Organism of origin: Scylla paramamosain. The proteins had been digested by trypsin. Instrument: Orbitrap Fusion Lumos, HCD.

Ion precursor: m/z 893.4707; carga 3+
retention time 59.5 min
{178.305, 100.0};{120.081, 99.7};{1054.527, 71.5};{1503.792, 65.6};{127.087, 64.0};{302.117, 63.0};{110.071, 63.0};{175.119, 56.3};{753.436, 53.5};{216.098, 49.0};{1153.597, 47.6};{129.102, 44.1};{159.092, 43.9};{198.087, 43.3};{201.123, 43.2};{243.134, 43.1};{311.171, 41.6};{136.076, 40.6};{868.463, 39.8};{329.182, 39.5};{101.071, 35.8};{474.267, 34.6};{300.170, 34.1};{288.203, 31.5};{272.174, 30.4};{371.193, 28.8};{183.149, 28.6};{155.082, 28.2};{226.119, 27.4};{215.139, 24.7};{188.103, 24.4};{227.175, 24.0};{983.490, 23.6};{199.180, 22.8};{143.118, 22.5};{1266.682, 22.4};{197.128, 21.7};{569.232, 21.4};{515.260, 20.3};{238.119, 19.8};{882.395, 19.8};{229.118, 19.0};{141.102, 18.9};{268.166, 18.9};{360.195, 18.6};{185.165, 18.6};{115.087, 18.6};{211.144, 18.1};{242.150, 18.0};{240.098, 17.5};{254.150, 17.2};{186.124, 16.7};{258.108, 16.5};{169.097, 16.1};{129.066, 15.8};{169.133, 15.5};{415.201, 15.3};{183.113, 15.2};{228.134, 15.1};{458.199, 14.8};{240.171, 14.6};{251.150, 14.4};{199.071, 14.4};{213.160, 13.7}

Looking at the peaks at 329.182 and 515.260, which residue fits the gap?
Difference 186.078, in line with tryptophan (W) (residue mass 186.079).

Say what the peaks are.
175.119 -> y1 +R, 288.203 -> y2 +L, 753.436 -> y6, 868.463 -> y7 +D, 983.490 -> y8 +D, 1054.527 -> y9 +A, 1153.597 -> y10 +V, 1266.682 -> y11 +I, 216.098 -> b2 +NT, 329.182 -> b3 +L, 515.260 -> b4 +W, 1503.792 -> y14-CH4SO, 198.087 -> b2-H2O, 199.071 -> b2-NH3, 311.171 -> b3-H2O, 188.103 -> a2, 268.166 -> int. LPG, 302.117 -> int. PGM(ox), 360.195 -> int. M(ox)IV, 371.193 -> int. LEQ, 415.201 -> int. LPGM(ox), 101.071 -> imm Q, 110.071 -> imm H, 159.092 -> imm W

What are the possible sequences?
NTLWILEQLPGM(ox)IVADDQSHILR, confident

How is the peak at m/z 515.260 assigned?
Ion b4 is the peak at m/z 515.260: the first 4 residues (NTLW), charge 1+.

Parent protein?
Phospholipase B-like (O3P69_020097, A0AAW0TJR1), residues 361 to 383.

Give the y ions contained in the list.
y1, y2, y6, y7, y8, y9, y10 and y11.